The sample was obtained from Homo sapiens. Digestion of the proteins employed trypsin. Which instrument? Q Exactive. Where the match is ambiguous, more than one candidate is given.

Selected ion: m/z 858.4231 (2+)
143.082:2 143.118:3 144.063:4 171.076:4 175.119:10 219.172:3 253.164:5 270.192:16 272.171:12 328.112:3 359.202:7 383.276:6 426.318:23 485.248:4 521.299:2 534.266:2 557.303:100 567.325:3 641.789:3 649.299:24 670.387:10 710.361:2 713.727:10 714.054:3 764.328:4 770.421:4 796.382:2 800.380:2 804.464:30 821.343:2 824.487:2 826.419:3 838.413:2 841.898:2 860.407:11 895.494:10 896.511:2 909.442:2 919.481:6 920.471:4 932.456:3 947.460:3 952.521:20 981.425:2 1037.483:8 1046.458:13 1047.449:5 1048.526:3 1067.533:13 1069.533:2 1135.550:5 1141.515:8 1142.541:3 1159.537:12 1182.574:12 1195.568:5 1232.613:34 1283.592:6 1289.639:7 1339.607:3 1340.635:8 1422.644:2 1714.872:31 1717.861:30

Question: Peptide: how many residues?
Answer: 15 residues long.

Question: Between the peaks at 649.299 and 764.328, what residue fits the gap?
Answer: Taking the difference yields 115.029, in agreement with aspartate (D), residue mass 115.027.

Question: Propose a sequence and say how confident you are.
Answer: LRLC[Trioxidation]DDGPQLPTSPR, 90%

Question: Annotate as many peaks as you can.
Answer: 557.30 is y5, 649.30 is b5, 952.52 is y9, 270.19 is b2, 1046.46 is b9, 272.17 is y2, 1182.57 is y11, 1159.54 is b10, 895.49 is y8, 670.39 is y6, 175.12 is y1, 359.20 is y3, 383.28 is b3, 253.16 is b2-NH3, 764.33 is b6, 821.34 is b7, 534.27 is b4

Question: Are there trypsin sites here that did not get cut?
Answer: Missed cleavage count: 1; located after R2.